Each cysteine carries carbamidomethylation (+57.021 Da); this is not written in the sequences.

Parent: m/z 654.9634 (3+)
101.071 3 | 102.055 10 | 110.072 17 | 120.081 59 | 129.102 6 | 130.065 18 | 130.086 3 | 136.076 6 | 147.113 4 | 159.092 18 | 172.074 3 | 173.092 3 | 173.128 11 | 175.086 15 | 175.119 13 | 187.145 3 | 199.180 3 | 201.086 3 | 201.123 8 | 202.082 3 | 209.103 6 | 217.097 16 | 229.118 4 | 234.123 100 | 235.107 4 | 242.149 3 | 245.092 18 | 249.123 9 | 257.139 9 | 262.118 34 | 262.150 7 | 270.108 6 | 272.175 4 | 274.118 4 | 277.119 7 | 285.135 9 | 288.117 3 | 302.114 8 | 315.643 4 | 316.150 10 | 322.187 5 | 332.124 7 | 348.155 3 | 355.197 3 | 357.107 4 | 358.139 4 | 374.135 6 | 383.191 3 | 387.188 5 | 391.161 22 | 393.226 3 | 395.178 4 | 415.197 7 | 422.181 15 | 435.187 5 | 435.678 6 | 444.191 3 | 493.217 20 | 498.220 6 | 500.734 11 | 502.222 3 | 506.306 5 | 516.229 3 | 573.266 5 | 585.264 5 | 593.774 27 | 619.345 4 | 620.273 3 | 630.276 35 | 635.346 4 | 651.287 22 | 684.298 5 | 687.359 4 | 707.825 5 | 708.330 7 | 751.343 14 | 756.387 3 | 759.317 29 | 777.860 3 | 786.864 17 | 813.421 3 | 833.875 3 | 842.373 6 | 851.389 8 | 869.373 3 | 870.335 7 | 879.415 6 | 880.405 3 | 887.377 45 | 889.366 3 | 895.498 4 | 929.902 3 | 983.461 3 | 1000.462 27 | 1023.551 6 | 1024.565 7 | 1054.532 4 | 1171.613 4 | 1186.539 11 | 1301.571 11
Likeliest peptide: NFEASLDWLQEHACSR [99%]
Chemical formula: C84H123N25O28S
Monoisotopic mass: 1961.8690 Da
Precursor error: -0.3 ppm
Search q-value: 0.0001
Protein match: Leucine--tRNA ligase, cytoplasmic (Lars1, Q8BMJ2)
Residues: 562-577
Observed mass: 1961.868 Da
Stretches of unproven order: N1-F2
Annotation: 101.071 -> immonium Q; 102.055 -> immonium E; 110.072 -> immonium H; 120.081 -> immonium F; 159.092 -> immonium W; 173.092 -> internal EA-CO; 173.128 -> internal SL-CO; 175.119 -> y_1; 201.086 -> internal EA; 201.123 -> internal SL; 209.103 -> internal HA; 229.118 -> internal LD; 234.123 -> a_2; 242.149 -> internal LQ; 245.092 -> b_2-NH3; 249.123 -> internal FE-CO; 262.118 -> b_2; 262.150 -> y_2; 270.108 -> internal EAS-H2O; 274.118 -> internal DW-CO; 277.119 -> internal FE; 288.117 -> internal EAS; 302.114 -> internal DW; 315.643 -> y_5²⁺; 316.150 -> internal SLD; 348.155 -> internal FEA; 374.135 -> b_3-NH3; 387.188 -> internal ASLD; 391.161 -> b_3; 415.197 -> internal LDW; 422.181 -> y_3; 435.187 -> y_7-H2O²⁺; 435.678 -> y_7-NH3²⁺; 444.191 -> y_7²⁺; 493.217 -> y_4; 500.734 -> y_8²⁺; 585.264 -> y_9-NH3²⁺; 593.774 -> y_9²⁺; 630.276 -> y_5; 651.287 -> y_10²⁺; 707.825 -> y_11²⁺; 708.330 -> y_11²⁺ isotope; 751.343 -> y_12²⁺; 759.317 -> y_6; 777.860 -> y_13-H2O²⁺; 786.864 -> y_13²⁺; 851.389 -> y_14²⁺; 869.373 -> y_7-H2O; 887.377 -> y_7; 1000.462 -> y_8; 1186.539 -> y_9; 1301.571 -> y_10

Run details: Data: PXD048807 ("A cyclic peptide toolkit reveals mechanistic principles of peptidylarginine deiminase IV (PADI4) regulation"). Sample: Mus musculus. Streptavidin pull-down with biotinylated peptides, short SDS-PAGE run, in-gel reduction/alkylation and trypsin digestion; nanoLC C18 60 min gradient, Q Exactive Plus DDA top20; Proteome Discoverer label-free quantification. Experimental condition: strain: E14 mouse embryonic stem cells; material: cell lysate; genotype: stable expression of human PADI4; extract: cyclic peptide pull-down. Proteolysis: trypsin. Method used for fragmentation: HCD.